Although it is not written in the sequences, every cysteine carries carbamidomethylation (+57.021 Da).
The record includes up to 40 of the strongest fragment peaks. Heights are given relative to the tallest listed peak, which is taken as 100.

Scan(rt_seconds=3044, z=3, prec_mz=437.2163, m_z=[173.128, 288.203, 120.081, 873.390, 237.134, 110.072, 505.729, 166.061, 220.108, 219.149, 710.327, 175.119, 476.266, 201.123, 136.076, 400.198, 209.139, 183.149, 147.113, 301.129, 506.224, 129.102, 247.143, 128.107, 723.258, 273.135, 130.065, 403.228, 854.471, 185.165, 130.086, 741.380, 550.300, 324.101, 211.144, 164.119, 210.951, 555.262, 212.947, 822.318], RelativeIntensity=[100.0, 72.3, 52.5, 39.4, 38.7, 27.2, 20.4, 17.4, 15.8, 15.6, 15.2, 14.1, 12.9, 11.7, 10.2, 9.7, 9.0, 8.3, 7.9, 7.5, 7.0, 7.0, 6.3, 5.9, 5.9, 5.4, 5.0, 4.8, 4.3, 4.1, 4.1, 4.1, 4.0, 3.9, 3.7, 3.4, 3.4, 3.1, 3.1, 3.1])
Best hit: SLVHYCFDLR
Assignment confidence: high
Competing matches: n/a
Mods: only the fixed ones | Molecular formula: C59H88N16O16S | Calculated monoisotopic mass: 1308.6285 Da | Precursor mass error: -1.1 ppm | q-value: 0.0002
Annotated peaks: 110.072 is Imm-H | 120.081 is Imm-F | 136.076 is Imm-Y | 173.128 is a2 | 175.119 is y1 | 201.123 is b2 | 209.139 is int VH-CO | 237.134 is int VH | 273.135 is int HY-CO | 288.203 is y2 | 301.129 is int HY | 324.101 is int YC | 400.198 is int VHY | 403.228 is y3 | 505.729 is y7++ | 550.300 is y4 | 555.262 is y8++ | 710.327 is y5 | 873.390 is y6

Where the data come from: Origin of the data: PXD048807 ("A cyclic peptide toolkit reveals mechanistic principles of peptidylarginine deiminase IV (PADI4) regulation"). The sample was prepared from Mus musculus. Conditions of this sample: strain: E14 mouse embryonic stem cells; material: cell lysate; genotype: stable expression of human PADI4; extract: cyclic peptide pull-down. Protease for the digest: trypsin. Data were collected with HCD fragmentation on Q Exactive.